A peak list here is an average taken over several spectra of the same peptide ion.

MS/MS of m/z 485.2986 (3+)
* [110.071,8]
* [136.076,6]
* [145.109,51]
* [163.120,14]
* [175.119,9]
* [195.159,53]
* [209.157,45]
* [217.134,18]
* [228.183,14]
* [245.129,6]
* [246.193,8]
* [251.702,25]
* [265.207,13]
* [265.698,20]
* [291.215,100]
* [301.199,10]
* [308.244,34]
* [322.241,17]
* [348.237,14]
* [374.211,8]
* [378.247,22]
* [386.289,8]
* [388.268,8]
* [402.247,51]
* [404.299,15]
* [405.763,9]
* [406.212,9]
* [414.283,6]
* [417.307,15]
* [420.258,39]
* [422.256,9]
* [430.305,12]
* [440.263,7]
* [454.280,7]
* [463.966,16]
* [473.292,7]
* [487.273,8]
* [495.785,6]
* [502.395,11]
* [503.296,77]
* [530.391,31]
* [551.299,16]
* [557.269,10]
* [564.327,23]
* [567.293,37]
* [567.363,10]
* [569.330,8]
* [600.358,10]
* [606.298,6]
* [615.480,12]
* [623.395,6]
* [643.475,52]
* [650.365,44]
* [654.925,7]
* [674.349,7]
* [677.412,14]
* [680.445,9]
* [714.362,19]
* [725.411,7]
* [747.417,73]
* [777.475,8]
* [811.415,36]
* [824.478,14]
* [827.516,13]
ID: [iTRAQ4plex]-K[iTRAQ4plex]LLPFM[Oxidation]EK[iTRAQ4plex]
How sure: 0.99
Mods: an iTRAQ 4-plex tag on the N-terminus, an iTRAQ 4-plex tag on K1, oxidation on M6 and an iTRAQ 4-plex tag on K8
Elemental formula: C60[13C]9H116N13[15N]3O15S
Share of listed intensity explained: 59%
Backbone bonds with an ion: 7 of 7
Order taken from the database: none
Interpreted peaks:
y1	291.215
y3-CH4SO	503.296
y5-CH4SO	747.417
b3	643.475
y2-H2O	402.247
whole tag	145.109
b1^2+	209.157
y4-CH4SO	650.365
y2	420.258
y3	567.293
y5	811.415
b2	530.391
b2^2+	265.698
y4	714.362
b3^2+	322.241
precursor-CH4SO^3+	463.966
b1	417.307
a3	615.480
a2	502.395
y5^2+	406.212
y5-CH4SO^2+	374.211

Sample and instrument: Origin (species): Plasmodium falciparum. Peptides were fragmented with HCD.